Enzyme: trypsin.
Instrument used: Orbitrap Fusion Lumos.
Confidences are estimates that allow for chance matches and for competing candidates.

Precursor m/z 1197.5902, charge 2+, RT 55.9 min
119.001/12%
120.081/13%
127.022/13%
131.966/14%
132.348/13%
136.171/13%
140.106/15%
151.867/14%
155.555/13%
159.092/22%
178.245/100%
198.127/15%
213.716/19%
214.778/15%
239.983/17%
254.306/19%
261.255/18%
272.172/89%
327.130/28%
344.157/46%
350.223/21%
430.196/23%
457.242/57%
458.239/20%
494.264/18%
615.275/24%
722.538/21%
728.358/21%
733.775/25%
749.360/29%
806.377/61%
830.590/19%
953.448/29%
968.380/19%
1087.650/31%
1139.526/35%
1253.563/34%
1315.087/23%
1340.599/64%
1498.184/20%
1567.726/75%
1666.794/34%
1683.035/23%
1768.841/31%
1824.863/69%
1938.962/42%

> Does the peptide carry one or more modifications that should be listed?
No, nothing to report.

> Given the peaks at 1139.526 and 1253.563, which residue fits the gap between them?
The residue mass of asparagine (N) is 114.043, which matches the gap of 114.037.

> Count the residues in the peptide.
Number of residues: 22.

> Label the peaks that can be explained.
272.172 is y2 +PR, 458.239 is y4 +GE, 749.360 is y7 +GYA, 806.377 is y8 +G, 953.448 is y9 +F, 1139.526 is y10 +W, 1253.563 is y11 +N, 1340.599 is y12 +S, 1567.726 is y14 +NL, 1666.794 is y15 +V, 1824.863 is y17 +GT, 344.157 is b3 +NTQ, 457.242 is b4 +L, 327.130 is b3-NH3, 120.081 is imm(F), 159.092 is imm(W)

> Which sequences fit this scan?
NTQLLGTVNLSNWFGGYAGEPR (0.99)

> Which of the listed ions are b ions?
b3 and b4.

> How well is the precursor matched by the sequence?
The error is -4.4 ppm, given a calculated m/z of 1197.5955.